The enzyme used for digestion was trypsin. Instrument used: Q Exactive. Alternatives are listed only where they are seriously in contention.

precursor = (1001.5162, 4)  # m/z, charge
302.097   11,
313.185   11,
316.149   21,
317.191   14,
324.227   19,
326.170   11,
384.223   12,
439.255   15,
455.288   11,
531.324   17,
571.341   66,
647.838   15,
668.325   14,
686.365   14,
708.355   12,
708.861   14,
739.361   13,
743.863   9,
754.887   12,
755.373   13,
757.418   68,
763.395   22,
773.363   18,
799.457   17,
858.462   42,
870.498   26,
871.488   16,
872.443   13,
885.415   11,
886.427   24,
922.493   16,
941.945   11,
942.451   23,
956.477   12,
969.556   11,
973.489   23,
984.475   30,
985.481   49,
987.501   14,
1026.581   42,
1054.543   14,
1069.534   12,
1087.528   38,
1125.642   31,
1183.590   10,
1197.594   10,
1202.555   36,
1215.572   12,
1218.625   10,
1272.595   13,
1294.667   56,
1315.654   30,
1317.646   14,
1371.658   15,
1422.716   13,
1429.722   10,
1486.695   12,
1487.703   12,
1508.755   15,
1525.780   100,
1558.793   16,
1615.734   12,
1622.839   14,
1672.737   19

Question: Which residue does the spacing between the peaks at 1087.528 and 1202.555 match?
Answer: The difference is 115.027, which corresponds to aspartate (D), residue mass 115.027.

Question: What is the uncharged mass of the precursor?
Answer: From (m/z − 1.00728) × 4 we get 4002.036 Da.

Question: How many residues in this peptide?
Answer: Residues: 38.

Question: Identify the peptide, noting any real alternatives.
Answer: LAGC(cam)TVHFVTEGVDEGPIILQAAVPILDNDTPETLAAR
Confidence: almost certain, 99%

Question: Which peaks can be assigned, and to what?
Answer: 317.191 = y3; 531.324 = y5; 757.418 = y7; 858.462 = y8; 973.489 = y9; 1087.528 = y10; 1202.555 = y11; 1315.654 = y12; 1525.780 = y14; 763.395 = y14 2+; 739.361 = b7; 886.427 = b8; 985.481 = b9; 1215.572 = b11; 1272.595 = b12; 1371.658 = b13; 1486.695 = b14; 743.863 = b14 2+; 1615.734 = b15; 1672.737 = b16; 885.415 = b17 2+; 941.945 = b18 2+; 956.477 = y9-NH3; 1069.534 = y10-H2O; 1508.755 = y14-NH3; 754.887 = y14-NH3 2+; 302.097 = int. DEG; 313.185 = int. LQA; 324.227 = int. PII; 384.223 = int. LQAA; 439.255 = int. PILD; 668.325 = int. PILDND; 942.451 = b18 2+ isotope; 1487.703 = b14 isotope

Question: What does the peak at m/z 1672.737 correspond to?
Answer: Identity of m/z 1672.737: b16 - the first 16 residues (LAGCTVHFVTEGVDEG), charge 1+.

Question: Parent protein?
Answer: Phosphoribosylglycinamide formyltransferase (purN, A0A0K2G999), residues 143 to 180.